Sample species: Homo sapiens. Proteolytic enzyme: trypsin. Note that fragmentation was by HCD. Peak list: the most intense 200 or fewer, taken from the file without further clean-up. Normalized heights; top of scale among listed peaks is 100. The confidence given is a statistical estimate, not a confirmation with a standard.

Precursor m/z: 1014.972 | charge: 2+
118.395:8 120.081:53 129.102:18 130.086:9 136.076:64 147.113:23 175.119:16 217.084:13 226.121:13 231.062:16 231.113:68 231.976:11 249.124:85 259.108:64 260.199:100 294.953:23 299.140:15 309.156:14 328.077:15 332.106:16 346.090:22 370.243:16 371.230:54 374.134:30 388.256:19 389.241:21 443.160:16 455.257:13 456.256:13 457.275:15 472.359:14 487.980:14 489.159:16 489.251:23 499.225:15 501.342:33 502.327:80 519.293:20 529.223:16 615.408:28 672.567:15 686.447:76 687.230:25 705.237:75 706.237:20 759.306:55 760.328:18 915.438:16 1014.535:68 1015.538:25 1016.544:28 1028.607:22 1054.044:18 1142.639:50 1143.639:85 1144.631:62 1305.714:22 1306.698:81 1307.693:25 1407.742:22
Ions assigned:
y1 +K	147.113
y2 +L	260.199
y3 +Q(deam)	389.241
y4 +L	502.327
y5 +L	615.408
y6 +A	686.447
y9 +NDI	1028.607
y10 +D	1143.639
y11 +Y	1306.698
y12 +T	1407.742
y1-H2O	129.102
y1-NH3	130.086
y3-H2O	371.230
b2-H2O	259.108
b3-H2O	374.134
b4-H2O	489.159
b6-H2O	705.237
a2	249.124
int. DT	217.084
int. DD	231.062
int. DDD	346.090
immonium F	120.081
immonium Y	136.076
b6-H2O isotope	706.237
y11 isotope	1307.693
Peptide: EFDDDTYDNDIALLQ(deam)LK (99%)
PTMs: deamidation on Q15 | Calculated mass: 2027.9211 Da | Share of listed intensity explained: 57% | Backbone bonds with an ion: 10 of 16 | Protein match: Tissue-type plasminogen activator (PLAT, P00750) | Organism: Homo sapiens | Stretches of unproven order: E1-D5, N9-I11